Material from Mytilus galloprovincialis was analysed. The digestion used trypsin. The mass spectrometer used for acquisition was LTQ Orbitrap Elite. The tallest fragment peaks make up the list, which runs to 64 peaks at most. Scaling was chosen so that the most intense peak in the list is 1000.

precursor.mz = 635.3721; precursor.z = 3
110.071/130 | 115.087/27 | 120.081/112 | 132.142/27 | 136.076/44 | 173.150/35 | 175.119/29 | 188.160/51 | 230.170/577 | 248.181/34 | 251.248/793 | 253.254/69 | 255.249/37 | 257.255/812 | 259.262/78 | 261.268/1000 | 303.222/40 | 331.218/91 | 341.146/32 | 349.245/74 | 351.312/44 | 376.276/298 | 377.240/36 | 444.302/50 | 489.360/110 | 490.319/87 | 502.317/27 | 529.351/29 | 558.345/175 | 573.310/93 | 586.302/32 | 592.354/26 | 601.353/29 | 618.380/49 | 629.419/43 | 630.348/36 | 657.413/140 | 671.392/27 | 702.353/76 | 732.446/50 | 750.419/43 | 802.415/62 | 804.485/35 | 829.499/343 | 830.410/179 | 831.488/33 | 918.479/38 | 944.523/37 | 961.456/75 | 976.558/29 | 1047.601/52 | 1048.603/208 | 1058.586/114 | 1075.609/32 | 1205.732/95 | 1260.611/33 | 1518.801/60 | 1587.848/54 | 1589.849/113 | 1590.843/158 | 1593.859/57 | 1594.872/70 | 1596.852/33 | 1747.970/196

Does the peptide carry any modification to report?
Yes, it is modified: a TMT 6/10/11-plex tag on the N-terminus and a TMT 6/10/11-plex tag on K12.

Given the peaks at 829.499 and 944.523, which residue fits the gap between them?
For a gap of 115.024, the match is aspartate (D), with residue mass 115.027.

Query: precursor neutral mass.
That works out to 1903.094 Da: (m/z − 1.00728) × 3.

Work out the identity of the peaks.
376.276 -> y1, 489.360 -> y2, 732.446 -> y4, 829.499 -> y5, 944.523 -> y6, 331.218 -> b1, 444.302 -> b2, 558.345 -> b3, 657.413 -> b4, 804.485 -> b5, 1075.609 -> b7, 1058.586 -> b7-NH3, 303.222 -> a1, 629.419 -> a4, 341.146 -> int. PNE, 120.081 -> immonium F, 230.170 -> intact tag

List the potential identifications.
[TMT6plex]-TINVFRDPNEIK[TMT6plex]
Confidence in the match: near certain, 99%
Could also be: n/a

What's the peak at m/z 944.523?
Ion y6 is the peak at m/z 944.523: the last 6 residues (DPNEIK), charge 1+.

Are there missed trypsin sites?
missed=1; after R6.

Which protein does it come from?
Dynein intermediate chain 2, axonemal (MGAL_10B003073, A0A8B6HJV7), residues 150 to 161.